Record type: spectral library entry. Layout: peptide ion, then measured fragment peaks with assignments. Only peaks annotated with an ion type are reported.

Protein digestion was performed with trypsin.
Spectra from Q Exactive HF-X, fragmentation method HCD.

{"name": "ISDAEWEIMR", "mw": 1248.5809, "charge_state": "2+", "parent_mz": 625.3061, "Mz": [173.131, 175.121, 201.126, 274.106, 298.143, 306.164, 316.156, 403.151, 419.248, 548.294, 734.371, 863.419, 934.456, 1049.484, 1118.512, 1136.519], "int": [44, 30, 36, 11, 12, 14, 20, 13, 20, 32, 61, 43, 41, 76, 9, 100], "annotation": ["a2", "y1", "b2", "internal-SDA", "b3-18", "y2", "b3", "internal-SDAE", "y3", "y4", "y5", "y6", "y7", "y8", "y9-18", "y9"]}
Estimated confidence: 99%

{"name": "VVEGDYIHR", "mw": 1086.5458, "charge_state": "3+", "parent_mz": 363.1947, "Mz": [102.057, 110.073, 136.078, 156.595, 158.095, 171.152, 175.121, 199.147, 201.126, 213.138, 229.122, 284.092, 294.171, 294.671, 295.158, 302.103, 312.182, 352.185, 380.697, 425.268, 436.212, 445.218, 588.333, 703.362, 760.386, 889.429], "int": [12, 32, 76, 5, 5, 88, 69, 18, 32, 6, 16, 13, 6, 20, 8, 5, 100, 7, 14, 56, 53, 9, 32, 12, 52, 18], "annotation": ["immonium E", "immonium H", "immonium Y", "y2^2+", "y1-17", "a2", "y1", "b2", "internal-VE-28", "y3^2+", "internal-VE", "internal-EGD-18", "y2-18", "y4^2+", "y2-17", "internal-EGD", "y2", "y5^2+", "y6^2+", "y3", "y7-18^2+", "y7^2+", "y4", "y5", "y6", "y7"]}
Estimated confidence: 99%

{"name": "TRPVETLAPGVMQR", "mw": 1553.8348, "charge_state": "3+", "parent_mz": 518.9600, "Mz": [127.088, 141.104, 155.083, 169.099, 169.135, 175.121, 197.131, 241.133, 254.153, 258.160, 286.153, 303.181, 326.174, 333.686, 342.692, 344.188, 379.708, 390.230, 399.234, 417.195, 434.224, 434.752, 454.282, 513.257, 533.292, 583.328, 590.316, 640.346, 656.382, 666.365, 670.344, 684.376, 687.369, 758.406, 769.467, 779.458, 797.461, 840.504, 868.500, 871.494], "int": [2, 2, 8, 1, 3, 6, 2, 3, 4, 3, 2, 3, 1, 8, 8, 68, 4, 8, 4, 2, 10, 4, 2, 1, 8, 11, 34, 5, 3, 21, 4, 38, 100, 13, 10, 2, 27, 14, 30, 1], "annotation": ["internal-PG-28", "internal-AP-28", "internal-PG", "internal-AP", "internal-PV-28", "y1", "internal-PV", "b2-17", "internal-PGV", "b2", "y2-17", "y2", "internal-PVE", "b6-18^2+", "b6^2+", "y6^2+", "y7^2+", "b7-18^2+", "b7^2+", "y3-17", "y3", "b8^2+", "b4", "internal-PGVMQ", "y4", "b5", "y5", "y12-18^2+", "a6", "b6-18", "y6-17", "b6", "y6", "y7", "a7", "b7-18", "b7", "a8", "b8", "y8"]}
Estimated confidence: 99%

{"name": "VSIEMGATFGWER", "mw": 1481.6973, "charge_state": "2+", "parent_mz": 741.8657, "Mz": [102.057, 120.083, 175.121, 187.110, 282.185, 304.166, 330.170, 429.239, 547.269, 795.389, 866.427, 923.448, 1054.493, 1165.533, 1183.535], "int": [17, 12, 37, 25, 34, 17, 17, 16, 21, 35, 24, 100, 80, 10, 45], "annotation": ["immonium E", "immonium F", "y1", "b2", "b3-18", "y2", "internal-SIE", "b4", "y4", "y6", "y7", "y8", "y9", "y10-18", "y10"]}
Estimated confidence: 99%